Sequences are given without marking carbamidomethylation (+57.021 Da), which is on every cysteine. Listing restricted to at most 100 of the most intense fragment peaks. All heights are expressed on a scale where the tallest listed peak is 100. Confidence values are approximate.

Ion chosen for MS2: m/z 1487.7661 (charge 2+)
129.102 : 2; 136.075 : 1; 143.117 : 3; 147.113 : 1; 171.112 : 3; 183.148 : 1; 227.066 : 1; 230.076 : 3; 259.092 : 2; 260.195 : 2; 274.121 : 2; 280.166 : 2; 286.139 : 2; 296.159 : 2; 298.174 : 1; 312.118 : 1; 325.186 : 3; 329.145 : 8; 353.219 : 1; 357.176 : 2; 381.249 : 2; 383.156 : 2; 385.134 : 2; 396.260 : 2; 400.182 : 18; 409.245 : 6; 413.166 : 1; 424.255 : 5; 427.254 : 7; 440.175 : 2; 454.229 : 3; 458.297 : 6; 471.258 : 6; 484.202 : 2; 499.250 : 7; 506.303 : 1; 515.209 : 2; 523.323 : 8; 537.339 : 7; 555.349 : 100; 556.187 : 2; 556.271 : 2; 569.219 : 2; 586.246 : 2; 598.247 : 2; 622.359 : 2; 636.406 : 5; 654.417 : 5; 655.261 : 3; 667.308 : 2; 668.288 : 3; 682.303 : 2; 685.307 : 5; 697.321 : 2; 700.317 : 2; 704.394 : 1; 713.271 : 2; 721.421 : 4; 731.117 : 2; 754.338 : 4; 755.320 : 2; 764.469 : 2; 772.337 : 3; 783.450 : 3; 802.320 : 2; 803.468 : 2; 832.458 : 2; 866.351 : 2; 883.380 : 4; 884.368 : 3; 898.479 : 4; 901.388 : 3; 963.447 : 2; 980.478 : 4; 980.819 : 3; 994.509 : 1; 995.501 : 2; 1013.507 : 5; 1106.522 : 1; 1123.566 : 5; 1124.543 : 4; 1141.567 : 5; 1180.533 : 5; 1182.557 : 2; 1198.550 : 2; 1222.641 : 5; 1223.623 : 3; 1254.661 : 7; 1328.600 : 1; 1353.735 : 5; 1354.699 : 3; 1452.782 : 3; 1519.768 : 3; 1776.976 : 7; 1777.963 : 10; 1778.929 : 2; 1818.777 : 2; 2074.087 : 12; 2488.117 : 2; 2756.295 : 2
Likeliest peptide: AVNDVGESEPSLPLNVVIQDDEVPPTIK
Confidence: very high
Chemical formula: C130H212N32O47; Cleavages seen: 20 of 27; From protein: Titin (Ttn, A2ASS6); Residues: 17160-17187; Organism: Mus musculus
Fragment matches: y1-H2O at 129.102; a2 at 143.117; y1 at 147.113; b2 at 171.112; int ND at 230.076; y2 at 260.195; int PSL-H2O at 280.166; int VGE at 286.139; int PPT at 296.159; int PSL at 298.174; int PLN at 325.186; int VND at 329.145; int IQD at 357.176; b4-NH3 at 383.156; b4 at 400.182; int PPTI at 409.245; int PLNV at 424.255; y4 at 458.297; a5 at 471.258; b5 at 499.250; int PLNVV at 523.323; y5-H2O at 537.339; y5 at 555.349; b6 at 556.271; y6-H2O at 636.406; y6 at 654.417; b7-H2O at 667.308; b7-NH3 at 668.288; b7 at 685.307; b8-H2O at 754.338; b8-NH3 at 755.320; b8 at 772.337; y7 at 783.450; b9-H2O at 883.380; b9-NH3 at 884.368; y8 at 898.479; b9 at 901.388; y9-H2O at 995.501; y9 at 1013.507; y10-H2O at 1123.566; y10-NH3 at 1124.543; y10 at 1141.567; b12-H2O at 1180.533; b12 at 1198.550; y11 at 1254.661; y12 at 1353.735; y13 at 1452.782; y16 at 1776.976

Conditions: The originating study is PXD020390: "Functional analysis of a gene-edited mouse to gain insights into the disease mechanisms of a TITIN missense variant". The sample originates from Mus musculus. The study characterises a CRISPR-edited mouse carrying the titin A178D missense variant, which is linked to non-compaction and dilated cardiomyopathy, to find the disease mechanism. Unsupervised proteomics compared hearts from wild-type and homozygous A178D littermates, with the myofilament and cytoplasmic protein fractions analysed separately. Sample details: material: heart. Digestion: trypsin. Instrument used: Q Exactive.